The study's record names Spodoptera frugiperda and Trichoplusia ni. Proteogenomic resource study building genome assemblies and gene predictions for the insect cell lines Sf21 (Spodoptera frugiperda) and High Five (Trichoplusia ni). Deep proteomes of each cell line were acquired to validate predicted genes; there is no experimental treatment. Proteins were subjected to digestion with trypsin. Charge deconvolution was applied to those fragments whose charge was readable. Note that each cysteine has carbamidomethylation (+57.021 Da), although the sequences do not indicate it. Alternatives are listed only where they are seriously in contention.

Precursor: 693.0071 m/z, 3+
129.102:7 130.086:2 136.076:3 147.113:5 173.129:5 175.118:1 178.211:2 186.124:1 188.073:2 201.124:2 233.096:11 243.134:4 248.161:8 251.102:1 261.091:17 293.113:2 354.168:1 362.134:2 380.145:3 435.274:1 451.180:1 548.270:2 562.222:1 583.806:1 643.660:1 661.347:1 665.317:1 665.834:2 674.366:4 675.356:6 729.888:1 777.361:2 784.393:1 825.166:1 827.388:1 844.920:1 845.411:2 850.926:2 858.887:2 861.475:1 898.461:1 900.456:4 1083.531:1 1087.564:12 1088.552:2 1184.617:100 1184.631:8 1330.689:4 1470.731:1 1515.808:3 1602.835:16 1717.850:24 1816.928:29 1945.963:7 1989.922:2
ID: MEVDSGKGEGFRPYYITK, probability 99%
Calculated monoisotopic mass: 2075.9986 Da; Explained intensity: 46%; Cleavages seen: 11 of 17; Residues whose order the peaks leave open: G8-Y14
Fragment ions: y(16) (1816.928); y(15) (1717.850); b(2) (261.091); y(14) (1602.835); a(2) (233.096); y(2) (248.161); y(17) (1945.963); y(1)-H2O (129.102); y(1) (147.113); y(11) (1330.689); y(16)-NH3++ (900.456); immonium Y (136.076); y(13) (1515.808); y(1)-NH3 (130.086); y(11)++ (665.834); b(15)++ (858.887); y(15)-NH3++ (850.926); b(14)++ (777.361); internal GK (186.124); y(12)++ (729.888); b(5) (562.222)